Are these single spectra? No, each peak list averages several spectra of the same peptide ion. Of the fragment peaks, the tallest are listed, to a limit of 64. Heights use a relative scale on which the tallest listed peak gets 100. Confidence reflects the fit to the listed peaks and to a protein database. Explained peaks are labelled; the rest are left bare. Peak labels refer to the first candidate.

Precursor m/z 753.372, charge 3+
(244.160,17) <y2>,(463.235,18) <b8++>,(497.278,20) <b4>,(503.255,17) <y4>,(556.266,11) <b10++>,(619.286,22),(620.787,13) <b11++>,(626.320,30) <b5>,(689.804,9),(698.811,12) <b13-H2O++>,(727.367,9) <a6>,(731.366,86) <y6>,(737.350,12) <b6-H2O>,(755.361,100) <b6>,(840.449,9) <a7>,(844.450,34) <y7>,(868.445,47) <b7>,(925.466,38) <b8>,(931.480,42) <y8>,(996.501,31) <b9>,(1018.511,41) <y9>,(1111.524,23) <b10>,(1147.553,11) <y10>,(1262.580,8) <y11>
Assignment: HIFVEELGADESSLLN[Deamidated]C[Carbamidomethyl]VPK
Confidence: very high
Elemental formula: C99H156N24O34S; Explained intensity: 95%; Order not shown by the fragments: H1-V4, L15-N16, C17-V18, P19-K20

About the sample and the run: The biological source of the sample is Zea mays. MS/MS fragmentation: CID.